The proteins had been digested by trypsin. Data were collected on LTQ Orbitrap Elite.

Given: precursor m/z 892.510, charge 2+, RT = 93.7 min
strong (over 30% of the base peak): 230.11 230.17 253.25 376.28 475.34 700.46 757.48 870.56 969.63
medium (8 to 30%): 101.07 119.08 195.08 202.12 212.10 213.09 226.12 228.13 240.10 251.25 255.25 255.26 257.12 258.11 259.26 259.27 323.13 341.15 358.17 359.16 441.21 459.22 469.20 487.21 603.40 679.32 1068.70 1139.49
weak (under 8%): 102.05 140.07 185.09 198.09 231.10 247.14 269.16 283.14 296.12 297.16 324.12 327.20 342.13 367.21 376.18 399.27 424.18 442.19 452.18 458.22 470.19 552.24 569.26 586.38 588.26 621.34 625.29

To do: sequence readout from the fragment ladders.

Precursor: m/z 892.510; charge: 2+; neutral mass: 1783.005 Da.

y series from the C-terminal end, starting value H2O + H+ (19.018):
y1 376.28: +357.26 = K(+229.16)
y2 475.34: +99.06 = V
y3 603.40: +128.06 = Q
y4 700.46: +97.06 = P
y5 757.48: +57.02 = G
y6 870.56: +113.08 = L/I
y7 969.63: +99.07 = V
y8 1068.70: +99.07 = V
Whole peptide (MH+) minus the last y ion: 715.31 = an open gap

b ions: N-terminus first, starting mass one proton (1.007):
b2 230.11: +229.10 = maybe Q + T; order not shown
b3 358.17: +128.06 = Q
b4 459.22: +101.05 = T
b5 588.26: +129.04 = E

b 588.26 plus y 1068.70 differs from the neutral mass plus two protons by 128.06 = Q

Putting the steps together: [229.10 Da]QTEQVVLGPQVK[TMT6plex]. This is not a full sequence. Mass does not tell L from I, so L stands for either.

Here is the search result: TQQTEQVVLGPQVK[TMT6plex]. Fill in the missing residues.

229.10 Da is TQ, whose residues add up to 229.106.
The whole peptide comes to 1783.004 Da, against 1783.005 measured.

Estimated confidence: 99%
Ion assignments:
757.48 → y_5+
230.11 → b_2+
700.46 → y_4+
376.28 → y_1+
870.56 → y_6+
230.17 → intact tag
475.34 → y_2+
969.63 → y_7+
358.17 → b_3+
359.16 → int. QTE
341.15 → b_3-NH3+
212.10 → b_2-H2O+
240.10 → int. EQ-H2O
213.09 → b_2-NH3+
226.12 → int. PQ
258.11 → int. EQ
1068.70 → y_8+
487.21 → int. QQTE
441.21 → b_4-H2O+
459.22 → b_4+
202.12 → a_2+
257.12 → int. QQ
228.13 → int. QV
101.07 → imm. Q
603.40 → y_3+
586.38 → y_3-NH3+
458.22 → int. TEQV
231.10 → int. TE
588.26 → b_5+
283.14 → int. GPQ
442.19 → b_4-NH3+
327.20 → int. QVV
102.05 → imm. E